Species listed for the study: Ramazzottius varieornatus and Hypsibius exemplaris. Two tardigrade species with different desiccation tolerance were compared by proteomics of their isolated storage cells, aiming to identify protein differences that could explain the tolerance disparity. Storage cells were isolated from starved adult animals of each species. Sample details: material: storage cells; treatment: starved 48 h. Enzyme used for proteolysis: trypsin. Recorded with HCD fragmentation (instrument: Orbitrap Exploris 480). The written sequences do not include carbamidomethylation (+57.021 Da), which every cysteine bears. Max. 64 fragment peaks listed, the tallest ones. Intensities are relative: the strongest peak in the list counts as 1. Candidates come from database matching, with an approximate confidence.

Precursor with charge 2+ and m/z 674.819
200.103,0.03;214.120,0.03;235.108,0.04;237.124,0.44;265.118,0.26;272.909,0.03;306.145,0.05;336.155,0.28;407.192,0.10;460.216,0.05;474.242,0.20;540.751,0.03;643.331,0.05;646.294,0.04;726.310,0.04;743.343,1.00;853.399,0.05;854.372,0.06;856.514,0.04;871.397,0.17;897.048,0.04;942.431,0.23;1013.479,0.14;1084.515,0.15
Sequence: TYAAAQPGN[Deamidated]GGGAGR [very high]
PTMs: deamidation on N9
Calculated monoisotopic mass: 1347.6167 Da
Bond coverage: 7 of 14
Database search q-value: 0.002
Protein's organism: Ramazzottius varieornatus
Peak labels: 200.10 [internal-AQ], 214.12 [internal-AAA], 235.11 [internal-YA], 237.12 [a2], 265.12 [b2], 306.15 [internal-YAA], 336.16 [b3], 407.19 [b4], 460.22 [b5-H2O], 474.24 [y6], 646.29 [y8], 726.31 [y9-NH3], 743.34 [y9], 854.37 [y10-NH3], 871.40 [y10], 942.43 [y11], 1013.48 [y12], 1084.52 [y13]